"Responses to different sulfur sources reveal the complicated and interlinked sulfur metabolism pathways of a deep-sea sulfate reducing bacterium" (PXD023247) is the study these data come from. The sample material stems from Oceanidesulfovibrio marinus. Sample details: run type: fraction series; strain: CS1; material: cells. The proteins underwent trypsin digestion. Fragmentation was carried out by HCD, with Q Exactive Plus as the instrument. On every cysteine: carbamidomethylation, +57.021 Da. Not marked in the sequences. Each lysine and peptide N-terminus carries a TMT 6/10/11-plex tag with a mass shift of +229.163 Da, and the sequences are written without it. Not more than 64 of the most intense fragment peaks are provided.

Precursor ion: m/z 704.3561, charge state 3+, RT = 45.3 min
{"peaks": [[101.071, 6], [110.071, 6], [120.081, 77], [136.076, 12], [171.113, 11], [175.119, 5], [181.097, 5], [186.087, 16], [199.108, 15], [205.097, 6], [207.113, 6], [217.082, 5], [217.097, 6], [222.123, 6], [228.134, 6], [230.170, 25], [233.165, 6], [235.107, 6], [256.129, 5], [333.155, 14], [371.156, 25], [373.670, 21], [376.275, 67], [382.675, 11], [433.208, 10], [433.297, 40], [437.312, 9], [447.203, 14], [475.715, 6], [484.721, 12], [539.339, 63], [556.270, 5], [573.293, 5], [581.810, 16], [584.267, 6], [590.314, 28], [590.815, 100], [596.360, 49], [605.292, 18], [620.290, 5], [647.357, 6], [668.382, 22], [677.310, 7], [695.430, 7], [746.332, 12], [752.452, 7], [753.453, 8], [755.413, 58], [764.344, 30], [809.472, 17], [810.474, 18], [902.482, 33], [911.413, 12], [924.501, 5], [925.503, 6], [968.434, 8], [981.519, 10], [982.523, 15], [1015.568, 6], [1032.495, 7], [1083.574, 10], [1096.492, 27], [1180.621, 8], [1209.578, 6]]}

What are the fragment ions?
y1 +K 376.28; y2 +Y 539.34; y3 +E 668.38; y4 +S 755.41; y5 +F 902.48; y6 +L 1015.57; b3 +ENM[Oxidation] 620.29; b4 +G 677.31; b5 +S 764.34; b6 +F 911.41; b7 +G 968.43; b8 +Q 1096.49; b9 +L 1209.58; b5-H2O 746.33; b8-CH4SO 1032.50; int(GQ) 186.09; int(FG) 205.10; int(SF-CO) 207.11; int(SE) 217.08; int(SF-H2O) 217.10; int(SF) 235.11; int(FGQ) 333.16; imm Q 101.07; imm F 120.08; imm Y 136.08; tag ion 230.17

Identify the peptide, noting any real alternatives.
ENM[Oxidation]GSFGQLFSEYK
Match confidence: 0.99
Not ruled out: none

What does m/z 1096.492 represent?
Assignment for m/z 1096.492: b8, i.e. the first 8 residues (ENMGSFGQ), charge 1+.

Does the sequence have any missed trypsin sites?
No site was missed.

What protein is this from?
Histidine kinase-, DNA gyrase B-, and HSP90-like ATPase (E8L03_11390, A0ABX6NH80), residues 83 to 96.

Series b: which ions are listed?
b3, b4, b5, b6, b7, b8 and b9.